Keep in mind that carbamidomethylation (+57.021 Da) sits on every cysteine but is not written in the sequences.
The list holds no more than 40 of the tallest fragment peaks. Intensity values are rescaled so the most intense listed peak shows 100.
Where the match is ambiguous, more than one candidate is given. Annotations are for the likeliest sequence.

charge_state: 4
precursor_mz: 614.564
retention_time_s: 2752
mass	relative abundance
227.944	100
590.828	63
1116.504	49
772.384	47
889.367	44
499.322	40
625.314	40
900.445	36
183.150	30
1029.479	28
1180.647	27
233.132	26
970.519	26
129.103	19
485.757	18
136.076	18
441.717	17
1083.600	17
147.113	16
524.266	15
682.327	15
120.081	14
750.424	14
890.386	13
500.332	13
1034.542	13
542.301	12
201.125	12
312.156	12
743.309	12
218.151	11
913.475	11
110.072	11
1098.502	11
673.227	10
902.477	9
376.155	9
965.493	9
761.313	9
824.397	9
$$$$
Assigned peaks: none
Assignment: unknown
Neutral mass: 2454.227 Da

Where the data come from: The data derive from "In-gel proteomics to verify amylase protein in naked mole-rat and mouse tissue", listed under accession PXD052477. The study's record names Mus musculus and Heterocephalus glaber. Recorded for this sample: extract: in-gel tryptic digest. Proteins were cut into peptides with trypsin. Tandem mass spectra were obtained on Orbitrap Exploris 480 by means of HCD fragmentation.